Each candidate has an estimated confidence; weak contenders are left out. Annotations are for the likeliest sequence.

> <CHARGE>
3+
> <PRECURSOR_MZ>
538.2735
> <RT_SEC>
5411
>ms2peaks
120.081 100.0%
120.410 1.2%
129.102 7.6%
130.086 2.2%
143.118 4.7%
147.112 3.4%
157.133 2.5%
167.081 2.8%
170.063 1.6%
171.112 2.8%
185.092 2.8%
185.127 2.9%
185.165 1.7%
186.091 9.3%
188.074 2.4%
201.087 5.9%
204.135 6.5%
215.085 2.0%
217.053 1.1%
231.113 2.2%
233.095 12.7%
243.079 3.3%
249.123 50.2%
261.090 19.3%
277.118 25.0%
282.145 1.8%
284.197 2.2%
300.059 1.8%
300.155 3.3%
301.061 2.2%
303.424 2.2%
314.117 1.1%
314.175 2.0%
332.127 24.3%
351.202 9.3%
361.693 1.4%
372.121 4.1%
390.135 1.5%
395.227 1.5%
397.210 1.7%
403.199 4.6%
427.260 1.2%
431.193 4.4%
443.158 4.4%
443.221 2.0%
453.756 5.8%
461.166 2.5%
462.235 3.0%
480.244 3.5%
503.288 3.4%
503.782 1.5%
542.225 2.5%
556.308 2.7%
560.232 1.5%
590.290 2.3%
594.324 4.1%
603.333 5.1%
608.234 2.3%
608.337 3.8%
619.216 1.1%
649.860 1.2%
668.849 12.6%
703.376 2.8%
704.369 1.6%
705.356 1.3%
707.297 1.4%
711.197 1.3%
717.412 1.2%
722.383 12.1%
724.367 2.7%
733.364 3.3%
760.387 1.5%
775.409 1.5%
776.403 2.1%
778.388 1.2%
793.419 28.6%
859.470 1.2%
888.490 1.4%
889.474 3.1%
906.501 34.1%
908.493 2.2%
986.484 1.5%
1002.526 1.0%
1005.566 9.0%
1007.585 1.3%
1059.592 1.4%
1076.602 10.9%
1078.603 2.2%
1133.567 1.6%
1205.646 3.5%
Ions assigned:
120.081  imm(F)
249.123  a2
906.501  y8
793.419  y7
277.118  b2
332.127  internal MEA
261.090  internal EM
233.095  internal EM-CO
668.849  y12(2+)
722.383  y6
1076.602  y10
351.202  y3
1005.566  y9
129.102  y1-H2O
204.135  y2
201.087  internal EA
453.756  y8(2+)
603.333  y11(2+)
143.118  internal AV-CO
431.193  internal MEAV
372.121  internal EME-H2O
594.324  y11-H2O(2+)
608.337  y5
1205.646  y11
480.244  y4
147.112  y1
503.288  y9(2+)
300.155  internal EAV
243.079  internal EM-H2O
733.364  y13(2+)
889.474  y8-NH3
462.235  y4-H2O
185.127  internal LA
171.112  internal AV
724.367  y13-H2O(2+)
461.166  internal EMEA
157.133  internal LA-CO
608.234  b5
284.197  internal AVL
130.086  y1-NH3
776.403  y7-NH3
443.221  internal ANKE
282.145  internal EAV-H2O
397.210  y7(2+)
704.369  y6-H2O
1133.567  b10
775.409  y7-H2O
390.135  internal EME
707.297  b6
361.693  y6(2+)
888.490  y8-H2O
1059.592  y10-NH3
314.117  internal MEA-H2O
Candidate peptides:
1) FEMEAVLANKEFGK | 0.99
Modifications: none
Elemental formula: C73H113N17O22S
Error: +1.2 ppm
Intensity explained: 86%
Bond coverage: 13 of 13
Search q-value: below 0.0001
Taxon: Bacillus atrophaeus

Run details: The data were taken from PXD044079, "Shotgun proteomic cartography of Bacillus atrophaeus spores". Sample from Bacillus atrophaeus ATCC 9372. Spore proteins briefly migrated on SDS-PAGE, excised as a single band, trypsin digested, and analysed by LC-MS/MS on a Q Exactive HF. Sample conditions: strain: ATCC 9372; material: spores; extract: SDS-PAGE single band, trypsin digest. The sample was digested using trypsin. The peptides were measured on Q Exactive HF.